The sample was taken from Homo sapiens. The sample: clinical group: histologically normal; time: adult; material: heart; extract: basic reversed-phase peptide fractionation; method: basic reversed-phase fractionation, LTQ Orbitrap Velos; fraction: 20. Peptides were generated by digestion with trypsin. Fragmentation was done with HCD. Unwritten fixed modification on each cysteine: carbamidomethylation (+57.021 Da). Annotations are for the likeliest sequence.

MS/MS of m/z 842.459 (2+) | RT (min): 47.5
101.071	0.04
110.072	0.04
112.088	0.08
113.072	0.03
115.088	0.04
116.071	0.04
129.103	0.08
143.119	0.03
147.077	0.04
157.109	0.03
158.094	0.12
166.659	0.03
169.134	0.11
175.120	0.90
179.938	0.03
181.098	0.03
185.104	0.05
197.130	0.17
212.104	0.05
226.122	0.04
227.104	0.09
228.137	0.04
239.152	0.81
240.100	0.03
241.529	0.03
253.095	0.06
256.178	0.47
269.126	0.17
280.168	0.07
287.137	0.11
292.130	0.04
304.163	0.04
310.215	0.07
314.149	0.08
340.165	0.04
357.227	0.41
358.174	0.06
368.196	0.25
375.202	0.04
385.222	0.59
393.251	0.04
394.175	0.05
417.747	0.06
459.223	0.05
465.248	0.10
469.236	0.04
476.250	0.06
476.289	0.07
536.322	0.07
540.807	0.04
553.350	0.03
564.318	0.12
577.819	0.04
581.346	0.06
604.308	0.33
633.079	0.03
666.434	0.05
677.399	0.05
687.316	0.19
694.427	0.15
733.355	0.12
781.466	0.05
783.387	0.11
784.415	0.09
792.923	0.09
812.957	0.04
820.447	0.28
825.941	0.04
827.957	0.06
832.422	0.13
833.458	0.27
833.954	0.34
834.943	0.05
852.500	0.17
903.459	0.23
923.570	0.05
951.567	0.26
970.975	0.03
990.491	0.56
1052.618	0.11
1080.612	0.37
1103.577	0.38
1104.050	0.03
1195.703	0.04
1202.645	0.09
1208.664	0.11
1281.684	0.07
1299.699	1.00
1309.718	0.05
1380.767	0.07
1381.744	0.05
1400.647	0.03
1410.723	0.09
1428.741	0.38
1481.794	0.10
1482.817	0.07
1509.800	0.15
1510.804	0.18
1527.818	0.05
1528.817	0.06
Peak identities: 101.071 immonium Q | 112.088 immonium R-NH3 | 157.109 y1-H2O | 158.094 y1-NH3 | 169.134 internal PV-CO | 175.120 y1 | 197.130 internal PV | 227.104 internal EP | 239.152 b2-NH3 | 256.178 b2 | 287.137 y2-NH3 | 304.163 y2 | 310.215 internal PVI | 357.227 a3 | 358.174 y3-NH3 | 368.196 b3-NH3 | 375.202 y3 | 385.222 b3 | 417.747 b8-H2O^2 | 459.223 y4-NH3 | 465.248 b4-NH3 | 476.250 y4 | 476.289 b9^2 | 540.807 b10^2 | 553.350 a5 | 564.318 b5-NH3 | 581.346 b5 | 604.308 y5 | 666.434 a6 | 677.399 b6-NH3 | 694.427 b6 | 733.355 y6 | 781.466 b7 | 784.415 y14-NH3^2 | 792.923 y14^2 | 832.422 y7 | 833.458 parent-H2O^2 | 833.954 parent-NH3^2 | 852.500 b8 | 903.459 y8 | 923.570 a9 | 951.567 b9 | 990.491 y9 | 1052.618 a10 | 1080.612 b10 | 1103.577 y10 | 1202.645 y11 | 1208.664 b11 | 1281.684 y12-H2O | 1299.699 y12 | 1309.718 b12 | 1380.767 b13 | 1410.723 y13-H2O | 1428.741 y13 | 1509.800 b14 | 1510.804 b14 iso1
Peptide matches:
#1 VREPVISAVEQTAQ[+0.9840]R (0.99)
Modified residues: deamidation on Q14
Calculated mass: 1682.8951 Da
Source protein: Titin (TTN, Q8WZ42)
Protein's organism: Homo sapiens
Order taken from the database: none